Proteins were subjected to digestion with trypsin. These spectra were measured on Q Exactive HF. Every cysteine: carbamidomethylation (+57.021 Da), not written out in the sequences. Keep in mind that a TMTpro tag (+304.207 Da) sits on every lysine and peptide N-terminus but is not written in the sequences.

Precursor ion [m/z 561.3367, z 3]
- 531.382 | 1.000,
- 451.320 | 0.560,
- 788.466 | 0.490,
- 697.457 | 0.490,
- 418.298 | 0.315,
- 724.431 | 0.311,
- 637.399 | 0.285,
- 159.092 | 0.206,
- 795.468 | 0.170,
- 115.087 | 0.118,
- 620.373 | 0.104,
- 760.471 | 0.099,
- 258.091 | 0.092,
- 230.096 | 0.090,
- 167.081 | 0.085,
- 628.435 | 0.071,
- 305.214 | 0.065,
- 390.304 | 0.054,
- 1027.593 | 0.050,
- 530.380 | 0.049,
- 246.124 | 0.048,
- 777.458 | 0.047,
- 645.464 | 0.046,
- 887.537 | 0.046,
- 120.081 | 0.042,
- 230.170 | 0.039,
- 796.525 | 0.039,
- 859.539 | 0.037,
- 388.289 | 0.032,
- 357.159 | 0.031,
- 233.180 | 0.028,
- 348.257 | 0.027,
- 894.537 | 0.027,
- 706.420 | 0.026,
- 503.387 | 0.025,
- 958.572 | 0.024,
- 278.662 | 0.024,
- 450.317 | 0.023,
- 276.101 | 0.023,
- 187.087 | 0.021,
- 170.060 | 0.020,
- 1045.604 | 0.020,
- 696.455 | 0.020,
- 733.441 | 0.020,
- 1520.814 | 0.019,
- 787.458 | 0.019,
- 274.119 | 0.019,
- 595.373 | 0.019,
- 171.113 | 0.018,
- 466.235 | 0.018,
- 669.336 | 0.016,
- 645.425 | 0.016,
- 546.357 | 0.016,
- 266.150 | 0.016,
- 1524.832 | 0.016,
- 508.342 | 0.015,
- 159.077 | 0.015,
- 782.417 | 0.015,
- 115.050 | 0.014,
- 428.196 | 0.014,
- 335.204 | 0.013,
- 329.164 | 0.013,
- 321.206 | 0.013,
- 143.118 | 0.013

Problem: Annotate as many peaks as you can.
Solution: 451.320: y1 +K, 637.399: y2 +W, 724.431: y3 +S, 795.468: y4 +A, 894.537: y5 +V, 418.298: b1 +I, 531.382: b2 +L, 628.435: b3 +P, 788.466: b4 +C, 887.537: b5 +V, 958.572: b6 +A, 1045.604: b7 +S, 620.373: y2-17, 706.420: y3-18, 777.458: y4-18, 1027.593: b7-18, 390.304: a1, 503.387: a2, 760.471: a4, 859.539: a5, 143.118: VA-28 internal, 159.077: AS internal, 171.113: VA internal, 230.096: PC-28 internal, 246.124: SW-28 internal, 258.091: PC internal, 274.119: SW internal, 357.159: PCV internal, 428.196: PCVA internal, 159.092: W immonium, 305.214: cleaved tag

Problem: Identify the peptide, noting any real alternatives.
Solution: ILPCVASWK (0.99)

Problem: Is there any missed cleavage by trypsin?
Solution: None.

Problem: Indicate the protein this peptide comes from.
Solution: NAD(+) hydrolase SARM1 (Sarm1, D3ZUM2), residues 405 to 413.

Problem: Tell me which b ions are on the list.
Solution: b1, b2, b3, b4, b5, b6 and b7.